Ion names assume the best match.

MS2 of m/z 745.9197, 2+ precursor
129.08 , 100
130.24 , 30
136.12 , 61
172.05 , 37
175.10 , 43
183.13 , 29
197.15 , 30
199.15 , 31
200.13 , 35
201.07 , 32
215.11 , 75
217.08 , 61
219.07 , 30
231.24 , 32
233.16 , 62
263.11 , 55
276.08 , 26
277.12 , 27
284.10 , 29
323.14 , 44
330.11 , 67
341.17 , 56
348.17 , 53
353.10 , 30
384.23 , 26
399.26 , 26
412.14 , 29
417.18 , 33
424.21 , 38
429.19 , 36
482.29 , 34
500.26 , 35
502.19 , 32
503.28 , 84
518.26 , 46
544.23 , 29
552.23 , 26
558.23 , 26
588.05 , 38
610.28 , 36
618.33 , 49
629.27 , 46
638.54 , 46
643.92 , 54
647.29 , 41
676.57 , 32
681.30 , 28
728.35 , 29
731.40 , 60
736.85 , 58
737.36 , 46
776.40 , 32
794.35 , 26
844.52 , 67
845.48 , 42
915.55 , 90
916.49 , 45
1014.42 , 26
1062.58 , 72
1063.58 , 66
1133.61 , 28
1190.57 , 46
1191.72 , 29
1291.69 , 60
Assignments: y1 +R 175.10; y4 +SLK 503.28; y5 +D 618.33; y6 +I 731.40; y7 +L 844.52; y8 +A 915.55; y9 +F 1062.58; y10 +A 1133.61; y11 +G 1190.57; y12 +T 1291.69; b2 +QA 200.13; b5 +TGA 429.19; b7 +FA 647.29; y3-NH3 399.26; b2-NH3 183.13; b3-NH3 284.10; b5-NH3 412.14; b6-H2O 558.23; b7-H2O 629.27; a2 172.05; precursor-H2O^2+ 736.85; y7 isotope 845.48; y8 isotope 916.49; y11 isotope 1191.72
Likeliest peptide: QATGAFALIDSLKR
Conf.: confident
Competing matches: none
Modifications: none | Molecular formula: C66H111N19O20 | Precursor mass error: -0.3 ppm | Share of listed intensity explained: 40% | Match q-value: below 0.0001 | Species: Trichodesmium erythraeum | Neutral mass: 1489.825 Da | Residues the ladder does not order: Q1-A2, S11-K13

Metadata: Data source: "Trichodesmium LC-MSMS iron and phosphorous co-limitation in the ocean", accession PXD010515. The biological source of the sample is Trichodesmium erythraeum IMS101. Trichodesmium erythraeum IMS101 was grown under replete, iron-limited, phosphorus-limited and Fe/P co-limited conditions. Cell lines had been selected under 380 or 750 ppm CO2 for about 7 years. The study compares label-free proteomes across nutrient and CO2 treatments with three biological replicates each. Recorded for this sample: strain: IMS101. The peptides result from digestion with trypsin. Data acquired on Orbitrap Fusion. Fragment masses are of low resolution, good to about 0.5 m/z.